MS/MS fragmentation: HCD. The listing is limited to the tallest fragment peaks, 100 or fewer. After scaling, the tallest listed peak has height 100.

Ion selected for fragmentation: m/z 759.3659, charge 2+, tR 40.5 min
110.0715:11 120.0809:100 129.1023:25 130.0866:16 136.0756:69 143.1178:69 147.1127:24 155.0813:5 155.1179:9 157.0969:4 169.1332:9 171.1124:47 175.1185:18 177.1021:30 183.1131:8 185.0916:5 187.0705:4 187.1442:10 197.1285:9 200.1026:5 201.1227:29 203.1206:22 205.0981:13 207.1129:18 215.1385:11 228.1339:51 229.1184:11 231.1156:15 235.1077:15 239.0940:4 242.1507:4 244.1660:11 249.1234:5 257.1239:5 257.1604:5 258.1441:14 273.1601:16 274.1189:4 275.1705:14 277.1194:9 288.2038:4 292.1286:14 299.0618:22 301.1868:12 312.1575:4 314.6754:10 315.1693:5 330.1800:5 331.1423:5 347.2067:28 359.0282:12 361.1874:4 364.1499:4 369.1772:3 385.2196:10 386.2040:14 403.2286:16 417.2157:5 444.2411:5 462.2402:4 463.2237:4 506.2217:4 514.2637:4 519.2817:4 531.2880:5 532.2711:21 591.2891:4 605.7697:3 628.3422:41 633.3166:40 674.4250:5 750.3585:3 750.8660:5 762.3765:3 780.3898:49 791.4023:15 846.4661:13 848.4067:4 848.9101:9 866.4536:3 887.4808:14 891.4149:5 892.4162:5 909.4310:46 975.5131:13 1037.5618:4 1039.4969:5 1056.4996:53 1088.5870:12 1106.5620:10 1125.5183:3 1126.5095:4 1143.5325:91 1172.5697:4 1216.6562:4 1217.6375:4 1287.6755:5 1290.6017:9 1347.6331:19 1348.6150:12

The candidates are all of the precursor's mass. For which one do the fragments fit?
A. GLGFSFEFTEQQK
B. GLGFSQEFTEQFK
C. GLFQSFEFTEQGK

A, namely GLGFSFEFTEQQK.

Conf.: 99%
Fragment matches:
120.08  F immonium
1143.53  y9+
143.12  a2+
1056.50  y8+
228.13  b3+
780.39  y6+
171.11  b2+
909.43  y7+
633.32  y5+
177.10  internal-GF-CO
129.10  y1-H2O+
147.11  y1+
532.27  y4+
1347.63  y11+
207.11  internal-FS-CO
130.09  y1-NH3+
403.23  y3+
235.11  internal-FS
386.20  y3-NH3+
258.14  y2-NH3+
292.13  internal-GFS
275.17  y2+
205.10  internal-GF
385.22  y3-H2O+
277.12  internal-FE
1290.60  y10+
249.12  internal-FT
892.42  y7-H2O+ 13C
891.41  y7-H2O+
750.87  precursor-H2O++ 13C
257.16  y2-H2O+
257.12  internal-QQ
506.22  internal-FTEQ
462.24  b5+
364.15  internal-SFE
1126.51  y9-NH3+
514.26  y4-H2O+
591.29  b6-H2O+
274.12  internal-GFS-H2O
1125.52  y9-H2O+
762.38  y6-H2O+
750.36  precursor-H2O++